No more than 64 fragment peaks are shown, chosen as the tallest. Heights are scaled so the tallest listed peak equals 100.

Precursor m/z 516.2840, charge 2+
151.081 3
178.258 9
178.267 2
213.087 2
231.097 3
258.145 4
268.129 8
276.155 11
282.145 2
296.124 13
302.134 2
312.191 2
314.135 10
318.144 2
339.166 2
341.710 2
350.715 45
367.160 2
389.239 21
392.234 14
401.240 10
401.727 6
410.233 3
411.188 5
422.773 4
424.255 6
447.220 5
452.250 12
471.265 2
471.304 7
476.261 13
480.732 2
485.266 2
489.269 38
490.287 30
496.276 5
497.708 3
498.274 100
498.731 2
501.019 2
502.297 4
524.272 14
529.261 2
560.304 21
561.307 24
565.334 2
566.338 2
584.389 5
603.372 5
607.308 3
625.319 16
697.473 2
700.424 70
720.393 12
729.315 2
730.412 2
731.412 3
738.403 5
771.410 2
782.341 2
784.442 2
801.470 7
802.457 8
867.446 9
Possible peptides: {"ETTPLTIEK": "99%"}
PTMs: none
Monoisotopic mass: 1030.5546 Da
Mass error: -1.2 ppm
Share of listed intensity explained: 45%
Cleavages seen: 6 of 8
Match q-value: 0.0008
Protein: G1/S-specific cyclin-D3 (CCND3, P30281)
Ions assigned:
- b2-H2O, 213.087
- b2, 231.097
- y2-H2O, 258.145
- y2, 276.155
- TPL internal, 312.191
- b3-H2O, 314.135
- y6-H2O²⁺, 341.710
- y6²⁺, 350.715
- y3, 389.239
- y7-H2O²⁺, 392.234
- y7²⁺, 401.240
- b4-H2O, 411.188
- y4, 490.287
- b5-H2O, 524.272
- y5, 603.372
- b6-H2O, 625.319
- y6, 700.424
- b7-H2O, 738.403
- y7-NH3, 784.442
- y7, 801.470
- b8-H2O, 867.446

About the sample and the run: Sample organism: Homo sapiens. Sample details: material: brain tumor tissue; clinical group: medulloblastoma; extract: HLA class I immunoprecipitation (W6/32). These peptides were analyzed without prior protease digestion. Peptides were fragmented with CID and the spectra were recorded on Orbitrap Fusion Lumos.